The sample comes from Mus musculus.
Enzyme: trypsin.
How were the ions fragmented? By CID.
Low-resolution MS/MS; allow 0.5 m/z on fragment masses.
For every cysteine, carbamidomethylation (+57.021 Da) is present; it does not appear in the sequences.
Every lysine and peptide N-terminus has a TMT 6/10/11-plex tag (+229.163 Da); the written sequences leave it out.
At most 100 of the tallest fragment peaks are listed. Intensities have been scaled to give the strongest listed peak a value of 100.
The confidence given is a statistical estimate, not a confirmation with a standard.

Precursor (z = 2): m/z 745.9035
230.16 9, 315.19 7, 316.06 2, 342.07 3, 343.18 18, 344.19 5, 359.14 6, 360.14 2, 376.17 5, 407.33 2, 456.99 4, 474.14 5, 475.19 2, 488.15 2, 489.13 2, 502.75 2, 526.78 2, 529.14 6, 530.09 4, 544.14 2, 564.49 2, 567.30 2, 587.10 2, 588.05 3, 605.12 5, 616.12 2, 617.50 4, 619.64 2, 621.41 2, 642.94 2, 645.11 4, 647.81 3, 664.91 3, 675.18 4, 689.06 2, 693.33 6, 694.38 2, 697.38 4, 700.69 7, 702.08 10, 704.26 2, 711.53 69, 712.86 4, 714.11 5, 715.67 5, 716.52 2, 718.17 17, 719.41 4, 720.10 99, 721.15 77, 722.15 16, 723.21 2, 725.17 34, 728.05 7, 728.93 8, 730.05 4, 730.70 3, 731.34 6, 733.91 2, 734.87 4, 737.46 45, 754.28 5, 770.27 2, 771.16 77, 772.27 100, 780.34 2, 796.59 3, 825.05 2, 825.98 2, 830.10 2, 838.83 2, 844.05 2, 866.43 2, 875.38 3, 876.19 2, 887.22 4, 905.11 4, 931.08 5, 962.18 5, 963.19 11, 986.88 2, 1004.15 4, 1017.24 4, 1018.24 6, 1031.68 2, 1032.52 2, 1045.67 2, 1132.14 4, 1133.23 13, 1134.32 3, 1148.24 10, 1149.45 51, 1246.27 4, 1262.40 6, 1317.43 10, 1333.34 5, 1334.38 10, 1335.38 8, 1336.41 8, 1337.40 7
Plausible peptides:
  IWSQCVELAR (90%)
Elemental formula: C63[13C]4H108N17[15N]O18S; Mass error: +0.7 ppm; Intensity explained: 5%; Source protein: Ubiquitin-like modifier-activating enzyme 6 (Uba6, Q8C7R4); Position in protein: 695-704; Taxon: Mus musculus; Measured neutral mass: 1489.792 Da; Order taken from the database: W2-S3, Q4-V6, L8-R10
Fragment annotation: 359.14 [y3], 488.15 [y4], 875.38 [y7], 1148.24 [y9], 343.18 [b1], 315.19 [a1], 360.14 [y3 iso1], 876.19 [y7 iso1]